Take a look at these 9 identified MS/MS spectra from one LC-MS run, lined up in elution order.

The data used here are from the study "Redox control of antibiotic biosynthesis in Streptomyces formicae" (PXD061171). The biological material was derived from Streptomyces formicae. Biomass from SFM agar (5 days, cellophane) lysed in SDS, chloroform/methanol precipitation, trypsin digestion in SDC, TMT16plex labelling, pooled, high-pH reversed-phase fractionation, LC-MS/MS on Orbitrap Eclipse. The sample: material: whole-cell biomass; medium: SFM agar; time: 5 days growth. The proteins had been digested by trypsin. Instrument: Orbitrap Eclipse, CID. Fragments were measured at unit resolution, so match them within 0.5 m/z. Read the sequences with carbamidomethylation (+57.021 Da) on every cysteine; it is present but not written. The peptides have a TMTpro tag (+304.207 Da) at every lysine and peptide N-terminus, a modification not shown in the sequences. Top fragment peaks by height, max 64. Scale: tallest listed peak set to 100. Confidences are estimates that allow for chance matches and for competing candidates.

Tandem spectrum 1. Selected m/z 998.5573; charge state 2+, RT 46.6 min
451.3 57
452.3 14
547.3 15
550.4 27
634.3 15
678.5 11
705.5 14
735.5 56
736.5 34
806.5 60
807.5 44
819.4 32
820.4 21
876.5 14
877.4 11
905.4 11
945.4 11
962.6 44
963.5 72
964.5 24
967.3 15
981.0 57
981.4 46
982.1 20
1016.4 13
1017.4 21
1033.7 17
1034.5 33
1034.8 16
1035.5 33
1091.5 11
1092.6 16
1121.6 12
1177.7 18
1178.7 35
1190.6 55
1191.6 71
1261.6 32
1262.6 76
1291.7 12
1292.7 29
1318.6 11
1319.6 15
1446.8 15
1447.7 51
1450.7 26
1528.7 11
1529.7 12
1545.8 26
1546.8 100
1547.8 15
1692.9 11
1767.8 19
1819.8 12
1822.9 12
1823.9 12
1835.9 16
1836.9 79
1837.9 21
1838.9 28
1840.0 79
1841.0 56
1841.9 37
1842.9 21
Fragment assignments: 451.3 -> y1, 452.3 -> y1 M+1, 547.3 -> b3, 550.4 -> y2, 634.3 -> b4, 678.5 -> y3, 705.5 -> b5, 735.5 -> y4, 736.5 -> y4 M+1, 806.5 -> y5, 819.4 -> b6, 820.4 -> b6 M+1, 876.5 -> b7, 905.4 -> y6, 945.4 -> b8-H2O, 962.6 -> y7, 963.5 -> b8, 964.5 -> b8 M+1, 1016.4 -> b9-H2O, 1017.4 -> b9-NH3, 1033.7 -> y8, 1034.5 -> b9, 1091.5 -> b10, 1177.7 -> y10, 1190.6 -> b11, 1261.6 -> b12, 1291.7 -> y11, 1318.6 -> b13, 1446.8 -> b14, 1528.7 -> b15-NH3, 1529.7 -> b15-NH3 M+1, 1545.8 -> b15
Peptide matches:
1) GGQSANGSAGVAGQVK: almost certain, 99%
Precursor neutral mass: 1995.100 Da

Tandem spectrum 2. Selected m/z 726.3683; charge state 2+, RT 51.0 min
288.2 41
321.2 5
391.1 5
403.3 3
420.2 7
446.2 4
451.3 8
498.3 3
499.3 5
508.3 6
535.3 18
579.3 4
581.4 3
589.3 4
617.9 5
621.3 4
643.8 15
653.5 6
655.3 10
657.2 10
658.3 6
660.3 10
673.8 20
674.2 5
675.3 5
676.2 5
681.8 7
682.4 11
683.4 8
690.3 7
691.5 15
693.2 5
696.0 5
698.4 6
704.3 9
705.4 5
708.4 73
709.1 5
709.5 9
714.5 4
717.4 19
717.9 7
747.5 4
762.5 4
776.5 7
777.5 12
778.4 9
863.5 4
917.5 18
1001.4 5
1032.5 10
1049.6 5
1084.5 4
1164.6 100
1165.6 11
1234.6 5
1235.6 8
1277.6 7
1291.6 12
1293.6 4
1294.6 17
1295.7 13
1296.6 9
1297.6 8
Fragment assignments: 288.2 -> y2, 403.3 -> y3, 420.2 -> b1, 535.3 -> b2, 589.3 -> y5, 621.3 -> a3, 690.3 -> y6, 717.4 -> p-H2O^2, 762.5 -> b4, 863.5 -> b5, 917.5 -> y8, 1032.5 -> y9, 1049.6 -> b7, 1164.6 -> b8, 1165.6 -> b8 M+1, 1277.6 -> b9
Peptide matches:
1) DDNLTGEDIR: almost certain, 99%
Precursor neutral mass: 1450.722 Da

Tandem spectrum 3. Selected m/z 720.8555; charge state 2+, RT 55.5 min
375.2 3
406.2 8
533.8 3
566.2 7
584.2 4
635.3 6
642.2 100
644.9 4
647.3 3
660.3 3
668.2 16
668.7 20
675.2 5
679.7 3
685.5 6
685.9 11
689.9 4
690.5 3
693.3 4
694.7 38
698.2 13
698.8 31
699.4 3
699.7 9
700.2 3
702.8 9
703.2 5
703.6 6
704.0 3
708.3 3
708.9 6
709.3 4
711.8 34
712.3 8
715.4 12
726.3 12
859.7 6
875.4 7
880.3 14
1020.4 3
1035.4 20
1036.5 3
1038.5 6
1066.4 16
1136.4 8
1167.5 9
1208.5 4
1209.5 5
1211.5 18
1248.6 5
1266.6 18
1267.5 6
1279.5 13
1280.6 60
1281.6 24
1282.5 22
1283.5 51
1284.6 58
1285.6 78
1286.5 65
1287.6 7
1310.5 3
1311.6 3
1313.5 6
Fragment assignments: 375.2 -> y3, 406.2 -> b1, 566.2 -> b2, 698.2 -> a3, 708.3 -> b3-H2O, 709.3 -> b3-NH3, 711.8 -> p-H2O^2, 715.4 -> y6, 726.3 -> b3, 875.4 -> y7, 880.3 -> b5, 1035.4 -> y8, 1036.5 -> y8 M+1, 1038.5 -> a6, 1066.4 -> b6, 1167.5 -> b7, 1248.6 -> b8-H2O, 1266.6 -> b8, 1267.5 -> b8 M+1
Peptide matches:
1) TCCPGWTVR: highly likely, 90%
Precursor neutral mass: 1439.696 Da

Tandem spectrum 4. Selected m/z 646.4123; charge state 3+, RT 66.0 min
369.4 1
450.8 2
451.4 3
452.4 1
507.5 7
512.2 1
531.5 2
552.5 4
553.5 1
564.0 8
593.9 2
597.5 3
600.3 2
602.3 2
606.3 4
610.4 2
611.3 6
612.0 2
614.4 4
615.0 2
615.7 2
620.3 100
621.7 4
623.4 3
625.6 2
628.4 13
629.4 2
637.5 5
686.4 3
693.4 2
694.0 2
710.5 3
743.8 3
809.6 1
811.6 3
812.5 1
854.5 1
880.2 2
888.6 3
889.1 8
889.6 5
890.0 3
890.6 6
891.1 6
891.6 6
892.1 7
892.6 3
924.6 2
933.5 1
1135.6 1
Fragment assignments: 451.4 -> y1, 452.4 -> y1 M+1, 507.5 -> b3^2, 552.5 -> y2, 553.5 -> y2 M+1, 564.0 -> b4^2, 614.4 -> b5^2, 623.4 -> y3, 710.5 -> y4, 811.6 -> y5, 812.5 -> y5 M+1, 924.6 -> y6
Peptide matches:
1) KYILTSATK: highly likely, 90%
Precursor neutral mass: 1936.215 Da

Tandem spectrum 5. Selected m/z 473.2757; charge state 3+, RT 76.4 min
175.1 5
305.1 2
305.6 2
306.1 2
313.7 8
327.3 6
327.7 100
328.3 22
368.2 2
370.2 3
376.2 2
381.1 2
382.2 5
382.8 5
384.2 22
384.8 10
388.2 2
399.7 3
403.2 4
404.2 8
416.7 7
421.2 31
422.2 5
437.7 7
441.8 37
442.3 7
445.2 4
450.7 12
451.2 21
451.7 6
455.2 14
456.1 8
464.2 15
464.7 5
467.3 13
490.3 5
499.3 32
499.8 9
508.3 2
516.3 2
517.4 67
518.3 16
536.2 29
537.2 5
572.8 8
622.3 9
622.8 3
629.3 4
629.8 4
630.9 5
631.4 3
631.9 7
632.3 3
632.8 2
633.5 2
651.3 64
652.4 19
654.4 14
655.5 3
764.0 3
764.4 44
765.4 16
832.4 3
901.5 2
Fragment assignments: 175.1 -> y1, 327.7 -> b3^2, 382.8 -> y6^2, 384.2 -> b4^2, 403.2 -> y3-H2O, 404.2 -> b1, 421.2 -> y3, 422.2 -> y3 M+1, 441.8 -> b5^2, 451.2 -> y7^2, 467.3 -> p-H2O^3, 499.3 -> b6^2, 517.4 -> b2, 518.3 -> b2 M+1, 536.2 -> y4, 537.2 -> y4 M+1, 572.8 -> b7^2, 622.3 -> b8^2, 651.3 -> y5, 652.4 -> y5 M+1, 654.4 -> b3, 655.5 -> b3 M+1, 764.4 -> y6, 765.4 -> y6 M+1, 901.5 -> y7
Peptide matches:
1) VLHLDDFVR: almost certain, 99%
Precursor neutral mass: 1416.805 Da

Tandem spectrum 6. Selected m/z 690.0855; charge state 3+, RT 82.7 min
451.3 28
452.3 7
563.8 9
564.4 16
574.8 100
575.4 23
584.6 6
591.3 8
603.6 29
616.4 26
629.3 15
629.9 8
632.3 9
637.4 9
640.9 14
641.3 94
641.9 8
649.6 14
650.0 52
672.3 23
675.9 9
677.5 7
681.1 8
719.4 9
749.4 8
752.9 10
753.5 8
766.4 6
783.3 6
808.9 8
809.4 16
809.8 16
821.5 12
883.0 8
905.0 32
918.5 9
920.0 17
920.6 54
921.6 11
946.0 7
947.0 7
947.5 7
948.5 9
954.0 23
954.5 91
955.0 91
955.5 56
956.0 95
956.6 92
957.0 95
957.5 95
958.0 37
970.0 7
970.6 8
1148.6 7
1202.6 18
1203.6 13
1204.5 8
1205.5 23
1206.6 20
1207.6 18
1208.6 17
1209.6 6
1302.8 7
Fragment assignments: 451.3 -> y1, 564.4 -> y2, 574.8 -> y8^2 or b8^2, 603.6 -> y9^2, 677.5 -> y3, 749.4 -> b4-NH3 or y12-H2O^2, 752.9 -> b12^2, 766.4 -> b4, 808.9 -> y13^2, 809.8 -> b13^2, 821.5 -> y5, 920.6 -> y6, 921.6 -> y6 M+1, 1205.5 -> y9, 1206.6 -> y9 M+1, 1302.8 -> y10
Peptide matches:
1) FTGRPGLDVGSLLK: almost certain, 99%
Precursor neutral mass: 2067.235 Da

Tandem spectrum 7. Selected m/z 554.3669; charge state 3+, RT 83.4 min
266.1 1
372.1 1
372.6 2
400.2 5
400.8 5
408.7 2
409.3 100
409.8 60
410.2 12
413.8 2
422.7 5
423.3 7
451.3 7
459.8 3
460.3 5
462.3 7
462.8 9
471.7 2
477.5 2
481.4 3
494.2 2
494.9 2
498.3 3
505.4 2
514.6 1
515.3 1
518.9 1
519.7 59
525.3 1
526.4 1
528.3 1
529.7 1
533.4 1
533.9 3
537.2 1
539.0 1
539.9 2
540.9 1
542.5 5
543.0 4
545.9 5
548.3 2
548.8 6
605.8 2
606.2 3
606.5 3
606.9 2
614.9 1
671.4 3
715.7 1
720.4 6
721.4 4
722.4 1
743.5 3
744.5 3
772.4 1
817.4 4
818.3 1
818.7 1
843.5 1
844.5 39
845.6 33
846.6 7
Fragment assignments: 409.3 -> y5^2, 413.8 -> b5-H2O^2, 451.3 -> y1, 459.8 -> y6^2, 462.3 -> b6-H2O^2, 519.7 -> b7^2, 720.4 -> y4, 743.5 -> b4, 817.4 -> y5, 818.3 -> y5 M+1, 844.5 -> b5
Peptide matches:
1) LIVLTPPATK: highly likely, 90%
Precursor neutral mass: 1660.079 Da

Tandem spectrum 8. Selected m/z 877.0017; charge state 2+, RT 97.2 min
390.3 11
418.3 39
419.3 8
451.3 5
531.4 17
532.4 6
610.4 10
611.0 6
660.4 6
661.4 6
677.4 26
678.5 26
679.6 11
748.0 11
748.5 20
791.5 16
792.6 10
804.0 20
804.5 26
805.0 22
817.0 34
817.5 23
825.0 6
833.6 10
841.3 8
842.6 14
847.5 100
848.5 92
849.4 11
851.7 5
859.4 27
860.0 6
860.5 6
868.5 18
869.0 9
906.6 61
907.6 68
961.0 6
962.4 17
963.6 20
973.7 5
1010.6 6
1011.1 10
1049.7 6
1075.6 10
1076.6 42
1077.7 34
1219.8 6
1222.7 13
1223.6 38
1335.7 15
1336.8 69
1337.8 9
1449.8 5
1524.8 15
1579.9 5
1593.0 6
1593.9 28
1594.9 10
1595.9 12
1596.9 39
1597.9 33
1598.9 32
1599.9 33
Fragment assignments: 390.3 -> a1, 418.3 -> b1, 419.3 -> b1 M+1, 531.4 -> b2, 532.4 -> b2 M+1, 660.4 -> b3-H2O, 677.4 -> y5, 678.5 -> b3, 679.6 -> b3 M+1, 791.5 -> b4, 792.6 -> b4 M+1, 847.5 -> y7, 869.0 -> p-NH3^2, 906.6 -> b5, 962.4 -> y8, 963.6 -> b6, 1075.6 -> y9, 1076.6 -> b7, 1077.7 -> b7 M+1, 1222.7 -> y10, 1335.7 -> y11
Peptide matches:
1) ILFLDGLPNYQR: almost certain, 99%
Precursor neutral mass: 1751.989 Da

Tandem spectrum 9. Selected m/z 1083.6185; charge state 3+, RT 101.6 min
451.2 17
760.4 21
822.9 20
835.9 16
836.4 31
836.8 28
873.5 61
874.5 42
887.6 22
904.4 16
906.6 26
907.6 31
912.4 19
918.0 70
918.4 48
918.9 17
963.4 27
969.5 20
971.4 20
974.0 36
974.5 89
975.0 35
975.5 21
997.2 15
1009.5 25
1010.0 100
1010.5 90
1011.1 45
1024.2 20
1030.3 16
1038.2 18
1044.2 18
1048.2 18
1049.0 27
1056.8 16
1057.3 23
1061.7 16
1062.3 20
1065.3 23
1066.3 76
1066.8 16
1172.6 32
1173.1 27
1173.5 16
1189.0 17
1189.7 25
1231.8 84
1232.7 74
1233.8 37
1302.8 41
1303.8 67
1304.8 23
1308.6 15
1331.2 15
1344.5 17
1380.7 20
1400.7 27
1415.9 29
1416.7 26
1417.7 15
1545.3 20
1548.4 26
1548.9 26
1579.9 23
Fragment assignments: 451.2 -> y1, 760.4 -> b5, 836.4 -> b13^2, 873.5 -> b6, 874.5 -> b6 M+1, 906.6 -> y6, 918.0 -> b14^2, 974.5 -> b15^2, 1010.0 -> b16^2, 1066.8 -> y17-H2O^2, 1172.6 -> b19^2, 1189.0 -> y19^2, 1231.8 -> y9, 1232.7 -> y9 M+1, 1302.8 -> y10, 1415.9 -> y11, 1416.7 -> y11 M+1
Peptide matches:
1) ADVGLIPEYASLHYIAPLDGTLALK: highly likely, 90%
Precursor neutral mass: 3247.834 Da